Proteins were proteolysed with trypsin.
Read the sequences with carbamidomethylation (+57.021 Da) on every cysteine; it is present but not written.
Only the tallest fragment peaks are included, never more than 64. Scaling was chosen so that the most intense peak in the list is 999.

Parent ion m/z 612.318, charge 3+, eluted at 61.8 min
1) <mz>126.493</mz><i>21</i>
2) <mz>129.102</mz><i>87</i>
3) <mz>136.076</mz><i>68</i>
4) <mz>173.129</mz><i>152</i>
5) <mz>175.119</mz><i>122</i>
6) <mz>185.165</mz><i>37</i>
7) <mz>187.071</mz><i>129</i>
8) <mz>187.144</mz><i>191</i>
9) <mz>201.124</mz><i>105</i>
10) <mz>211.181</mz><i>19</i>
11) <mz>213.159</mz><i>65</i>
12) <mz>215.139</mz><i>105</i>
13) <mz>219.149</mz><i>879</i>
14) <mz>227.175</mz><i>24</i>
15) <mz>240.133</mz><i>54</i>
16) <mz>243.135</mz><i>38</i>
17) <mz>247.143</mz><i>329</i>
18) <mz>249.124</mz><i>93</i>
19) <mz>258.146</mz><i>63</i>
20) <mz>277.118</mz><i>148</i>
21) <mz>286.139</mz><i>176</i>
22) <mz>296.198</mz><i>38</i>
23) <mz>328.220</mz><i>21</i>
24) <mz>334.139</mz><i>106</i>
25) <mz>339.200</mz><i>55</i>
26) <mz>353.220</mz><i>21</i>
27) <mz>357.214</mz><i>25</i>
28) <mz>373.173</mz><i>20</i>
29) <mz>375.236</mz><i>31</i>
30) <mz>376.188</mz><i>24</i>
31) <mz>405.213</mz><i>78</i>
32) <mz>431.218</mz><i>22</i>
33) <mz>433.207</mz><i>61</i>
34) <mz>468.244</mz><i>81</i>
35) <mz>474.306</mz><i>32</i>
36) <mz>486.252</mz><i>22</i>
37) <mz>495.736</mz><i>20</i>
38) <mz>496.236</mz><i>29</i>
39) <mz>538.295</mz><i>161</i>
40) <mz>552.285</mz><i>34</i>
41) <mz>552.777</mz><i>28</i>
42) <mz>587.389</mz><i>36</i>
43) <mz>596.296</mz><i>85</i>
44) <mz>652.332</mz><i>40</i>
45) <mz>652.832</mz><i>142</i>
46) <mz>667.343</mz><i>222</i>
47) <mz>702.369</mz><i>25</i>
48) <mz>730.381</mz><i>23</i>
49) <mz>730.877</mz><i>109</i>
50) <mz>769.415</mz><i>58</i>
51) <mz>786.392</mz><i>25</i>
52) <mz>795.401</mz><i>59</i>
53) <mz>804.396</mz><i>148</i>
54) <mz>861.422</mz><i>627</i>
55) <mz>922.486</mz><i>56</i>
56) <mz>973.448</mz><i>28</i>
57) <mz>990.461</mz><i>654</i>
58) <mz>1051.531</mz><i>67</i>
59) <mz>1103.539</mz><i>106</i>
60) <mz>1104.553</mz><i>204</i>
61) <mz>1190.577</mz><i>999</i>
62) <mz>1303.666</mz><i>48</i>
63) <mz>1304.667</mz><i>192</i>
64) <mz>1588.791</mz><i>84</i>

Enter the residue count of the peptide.
Length: 16 residues.

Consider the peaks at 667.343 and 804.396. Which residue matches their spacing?
Peak-to-peak difference 137.053; matches histidine (H), residue mass 137.059.

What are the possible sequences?
- VFEGVISIEGHEYSLR	99%

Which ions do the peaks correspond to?
136.076 imm Y
173.129 int. IS-CO
175.119 y1
185.165 int. VI-CO
187.071 int. EG
201.124 int. IS
213.159 int. VI
215.139 int. IE-CO
219.149 a2
243.135 int. IE
247.143 b2
249.124 int. FE-CO
277.118 int. FE
286.139 int. EGV
334.139 int. FEG
357.214 int. GVIS
375.236 y3
376.188 b3
405.213 a4
431.218 y7++
433.207 b4
495.736 y8++
538.295 y4
552.285 y9++
652.332 y11++
667.343 y5
730.381 y13++
786.392 y6-H2O
804.396 y6
861.422 y7
973.448 y8-NH3
990.461 y8
1103.539 y9
1190.577 y10
1303.666 y11
1588.791 y14

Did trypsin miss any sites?
None were missed.

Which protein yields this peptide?
2-isopropylmalate synthase (SMACR_05453, A0A8S8ZLV2), residues 485 to 500.

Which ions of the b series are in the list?
b2, b3 and b4.

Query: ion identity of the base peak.
At m/z 1190.577: y10, corresponding to the last 10 residues (SIEGHEYSLR), charge 1+.